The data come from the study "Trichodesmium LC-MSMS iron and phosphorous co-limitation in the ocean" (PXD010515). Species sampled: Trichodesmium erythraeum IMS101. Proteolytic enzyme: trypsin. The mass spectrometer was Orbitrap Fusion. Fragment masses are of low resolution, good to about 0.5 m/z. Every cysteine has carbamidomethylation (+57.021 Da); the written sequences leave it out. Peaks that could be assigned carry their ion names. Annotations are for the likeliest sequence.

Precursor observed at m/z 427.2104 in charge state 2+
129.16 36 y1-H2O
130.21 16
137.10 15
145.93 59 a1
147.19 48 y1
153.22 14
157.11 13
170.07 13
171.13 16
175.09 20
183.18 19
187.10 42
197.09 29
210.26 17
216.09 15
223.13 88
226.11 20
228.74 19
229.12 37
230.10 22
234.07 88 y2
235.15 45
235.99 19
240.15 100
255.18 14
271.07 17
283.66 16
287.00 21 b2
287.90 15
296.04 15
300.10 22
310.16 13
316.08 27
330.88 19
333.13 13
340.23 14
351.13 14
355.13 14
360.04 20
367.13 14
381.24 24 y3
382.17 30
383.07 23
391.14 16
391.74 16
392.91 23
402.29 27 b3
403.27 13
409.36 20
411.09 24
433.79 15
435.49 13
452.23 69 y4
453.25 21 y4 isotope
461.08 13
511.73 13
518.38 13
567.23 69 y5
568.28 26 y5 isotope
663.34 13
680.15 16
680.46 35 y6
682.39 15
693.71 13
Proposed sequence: [Acetyl]-MLDAFSK (confident, 99%)
Mods: acetylation on the N-terminus
Elemental formula: C38H60N8O12S
Error: +1.3 ppm
Explained intensity: 32%
Protein's organism: Trichodesmium erythraeum
Neutral mass: 852.406 Da